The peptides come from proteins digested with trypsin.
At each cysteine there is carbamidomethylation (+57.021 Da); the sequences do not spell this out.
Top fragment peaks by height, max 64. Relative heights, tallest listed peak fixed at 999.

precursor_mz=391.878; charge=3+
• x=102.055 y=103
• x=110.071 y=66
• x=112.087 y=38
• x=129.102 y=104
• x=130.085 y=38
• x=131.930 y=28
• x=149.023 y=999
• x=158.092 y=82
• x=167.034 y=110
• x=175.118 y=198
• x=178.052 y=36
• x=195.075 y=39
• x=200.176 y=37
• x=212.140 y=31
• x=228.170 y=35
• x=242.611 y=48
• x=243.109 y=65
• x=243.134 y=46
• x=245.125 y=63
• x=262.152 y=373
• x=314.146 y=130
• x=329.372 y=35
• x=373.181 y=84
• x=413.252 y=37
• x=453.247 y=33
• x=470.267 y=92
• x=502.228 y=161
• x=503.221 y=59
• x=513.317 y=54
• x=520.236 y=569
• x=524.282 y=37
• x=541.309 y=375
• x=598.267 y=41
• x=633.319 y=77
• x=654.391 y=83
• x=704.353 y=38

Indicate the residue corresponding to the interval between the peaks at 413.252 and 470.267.
gap=57.015; residue=glycine (G); residue mass=57.021

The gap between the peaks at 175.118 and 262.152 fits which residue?
Delta = 87.034; match: serine (S) (residue mass 87.032).

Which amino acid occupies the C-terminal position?
Arginine, symbol R.

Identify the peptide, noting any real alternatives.
KVQGGALEESR
Confidence in the match: 99%
Other candidates: n/a

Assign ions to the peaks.
175.118 y1; 262.152 y2; 520.236 y4; 633.319 y5; 704.353 y6; 228.170 b2; 413.252 b4; 470.267 b5; 541.309 b6; 654.391 b7; 158.092 y1-17; 245.125 y2-17; 373.181 y3-18; 502.228 y4-18; 453.247 b5-17; 524.282 b6-17; 200.176 a2; 513.317 a6; 243.109 internal QGG; 243.134 internal LE; 314.146 internal QGGA; 102.055 immonium E; 112.087 immonium R-17

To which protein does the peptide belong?
T-complex protein 1 subunit eta (Cct7, A0A8I6AR12, Rattus norvegicus), residues 199 to 209; the same sequence is also encoded elsewhere (other genes: 1).

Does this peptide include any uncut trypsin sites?
Missed cleavages: 1; C-terminal to K1.

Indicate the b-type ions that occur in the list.
b2, b4, b5, b6 and b7.